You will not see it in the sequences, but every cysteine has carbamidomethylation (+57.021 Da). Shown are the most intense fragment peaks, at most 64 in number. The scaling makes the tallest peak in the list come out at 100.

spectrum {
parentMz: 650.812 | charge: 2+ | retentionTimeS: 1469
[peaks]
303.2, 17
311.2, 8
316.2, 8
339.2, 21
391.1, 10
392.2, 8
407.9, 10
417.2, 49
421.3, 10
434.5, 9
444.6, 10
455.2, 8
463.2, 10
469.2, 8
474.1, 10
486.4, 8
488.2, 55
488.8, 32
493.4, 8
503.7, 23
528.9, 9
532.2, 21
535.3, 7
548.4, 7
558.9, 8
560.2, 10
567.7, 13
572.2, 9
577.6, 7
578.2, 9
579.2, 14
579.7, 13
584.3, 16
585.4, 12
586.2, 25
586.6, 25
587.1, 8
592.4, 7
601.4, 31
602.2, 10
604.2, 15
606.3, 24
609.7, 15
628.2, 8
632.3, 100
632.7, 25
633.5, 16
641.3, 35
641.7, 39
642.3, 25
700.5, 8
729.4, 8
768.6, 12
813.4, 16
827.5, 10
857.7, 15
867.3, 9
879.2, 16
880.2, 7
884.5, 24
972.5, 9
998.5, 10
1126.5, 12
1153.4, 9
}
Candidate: ADEQQQLANQR (prob. 0.99)
PTMs: none
Calculated mass: 1299.6167 Da
Intensity explained: 29%
Backbone bonds with an ion: 7 of 10
Measured neutral mass: 1299.609 Da
Fragment ions: 303.2 is y(2), 417.2 is y(3), 488.2 is y(4), 601.4 is y(5), 729.4 is y(6), 493.4 is y(8)++, 316.2 is b(3), 572.2 is b(5), 700.5 is b(6), 813.4 is b(7), 884.5 is b(8), 998.5 is b(9), 1126.5 is b(10), 584.3 is y(5)-NH3, 641.7 is precursor-H2O++

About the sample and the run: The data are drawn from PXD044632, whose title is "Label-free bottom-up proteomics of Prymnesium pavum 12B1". The sample comes from Prymnesium parvum. The sample: strain: 12B1; material: lyophilized cell pellet; extract: tryptic peptides (urea/SDS lysate). Protease: trypsin. The peptide ions were fragmented by CID; the mass spectrometer was Orbitrap Fusion. Expect fragment mass errors of up to 0.5 m/z.